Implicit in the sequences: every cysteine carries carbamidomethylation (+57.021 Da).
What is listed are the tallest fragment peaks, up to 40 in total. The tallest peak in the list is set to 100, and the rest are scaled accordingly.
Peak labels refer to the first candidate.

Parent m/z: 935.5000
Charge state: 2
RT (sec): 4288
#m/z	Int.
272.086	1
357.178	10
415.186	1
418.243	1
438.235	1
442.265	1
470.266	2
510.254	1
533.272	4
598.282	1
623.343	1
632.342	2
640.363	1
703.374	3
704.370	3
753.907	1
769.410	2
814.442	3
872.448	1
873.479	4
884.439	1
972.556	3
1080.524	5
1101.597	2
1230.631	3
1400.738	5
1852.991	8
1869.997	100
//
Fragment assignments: 418.243 -> y3+, 533.272 -> y4+, 632.342 -> y5+, 703.374 -> y6+, 873.479 -> y8+, 972.556 -> y9+, 1101.597 -> y10+, 1230.631 -> y11+, 1400.738 -> y13+, 814.442 -> y15++, 357.178 -> b3+, 470.266 -> b4+, 640.363 -> b6+, 769.410 -> b7+, 510.254 -> b5-NH3+, 623.343 -> b6-NH3+, 442.265 -> a4+, 1869.997 -> parent+, 415.186 -> int(EEVG)
Rank 1: IENIGLEEVGIAVDRDK
Conf.: confident, 99%
Modified residues: none
Calculated mass: 1868.9844 Da
Intensity explained: 86%
Specificity: one end was not made by the enzyme
Order taken from the database: I1-E2, G5-L6, G10-I11, R15-K17

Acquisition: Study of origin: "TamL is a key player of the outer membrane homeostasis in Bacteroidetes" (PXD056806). Sampled organism(s): Flavobacterium johnsoniae. Sample conditions: medium: CYE medium. The protease here was trypsin. Measured on timsTOF Pro.